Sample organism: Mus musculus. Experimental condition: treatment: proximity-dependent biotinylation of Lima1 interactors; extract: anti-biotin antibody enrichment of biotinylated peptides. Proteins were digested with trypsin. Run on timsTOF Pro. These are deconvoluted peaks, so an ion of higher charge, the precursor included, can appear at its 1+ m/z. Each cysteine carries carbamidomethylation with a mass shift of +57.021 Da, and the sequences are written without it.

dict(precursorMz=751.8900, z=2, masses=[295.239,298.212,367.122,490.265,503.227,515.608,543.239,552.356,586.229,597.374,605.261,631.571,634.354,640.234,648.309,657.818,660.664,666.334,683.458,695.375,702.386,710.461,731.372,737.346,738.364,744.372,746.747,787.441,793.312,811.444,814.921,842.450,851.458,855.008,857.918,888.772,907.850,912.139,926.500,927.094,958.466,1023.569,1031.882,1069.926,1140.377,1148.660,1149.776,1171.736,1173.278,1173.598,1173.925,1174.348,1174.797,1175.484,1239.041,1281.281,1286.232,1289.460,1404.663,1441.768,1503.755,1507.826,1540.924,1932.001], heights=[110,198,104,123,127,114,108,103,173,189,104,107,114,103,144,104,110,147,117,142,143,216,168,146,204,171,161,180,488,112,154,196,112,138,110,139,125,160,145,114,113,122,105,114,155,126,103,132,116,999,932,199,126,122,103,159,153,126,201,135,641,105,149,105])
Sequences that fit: unassigned
Observed mass: 1501.765 Da